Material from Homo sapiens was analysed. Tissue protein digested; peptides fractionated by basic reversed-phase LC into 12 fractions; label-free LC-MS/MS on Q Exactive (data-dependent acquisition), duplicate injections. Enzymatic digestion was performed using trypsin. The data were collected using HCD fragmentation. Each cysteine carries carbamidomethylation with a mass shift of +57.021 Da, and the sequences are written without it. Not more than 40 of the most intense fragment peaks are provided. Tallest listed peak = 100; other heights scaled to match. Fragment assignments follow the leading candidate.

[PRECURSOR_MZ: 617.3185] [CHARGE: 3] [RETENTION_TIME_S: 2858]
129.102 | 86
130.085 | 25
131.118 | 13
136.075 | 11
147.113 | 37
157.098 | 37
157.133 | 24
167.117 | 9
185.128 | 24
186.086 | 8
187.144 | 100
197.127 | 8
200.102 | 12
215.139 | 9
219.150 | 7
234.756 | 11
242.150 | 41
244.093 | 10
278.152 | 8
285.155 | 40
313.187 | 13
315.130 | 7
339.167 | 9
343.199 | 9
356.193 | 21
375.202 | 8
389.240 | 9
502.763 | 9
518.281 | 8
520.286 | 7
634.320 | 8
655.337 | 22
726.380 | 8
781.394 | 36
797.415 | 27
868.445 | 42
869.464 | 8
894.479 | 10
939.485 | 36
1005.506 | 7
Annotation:
ion	m/z
a1	129.10
y8	868.45
b2	285.16
y1	147.11
b1	157.10
y9	939.49
y7	797.42
y1-NH3	130.09
AL internal	185.13
AL-CO internal	157.13
y5	655.34
b3	356.19
QAL internal	313.19
QA internal	200.10
NE internal	244.09
b3-NH3	339.17
y3	389.24
AN internal	186.09
y6	726.38
y4	518.28
ANE internal	315.13
Hits:
#1 (+43.01)-LQALANEQAAAAHELEK (near certain, 99%)
Modifications: carbamylation on the N-terminus
Calculated monoisotopic mass: 1848.9330 Da
Mass error: +0.4 ppm
Intensity explained: 61%
Source protein: Kinectin (KTN1, Q86UP2)
Location: 654-670
Organism: Homo sapiens
Neutral mass: 1848.934 Da
Residues whose order the peaks leave open: L4-Q8, L15-E16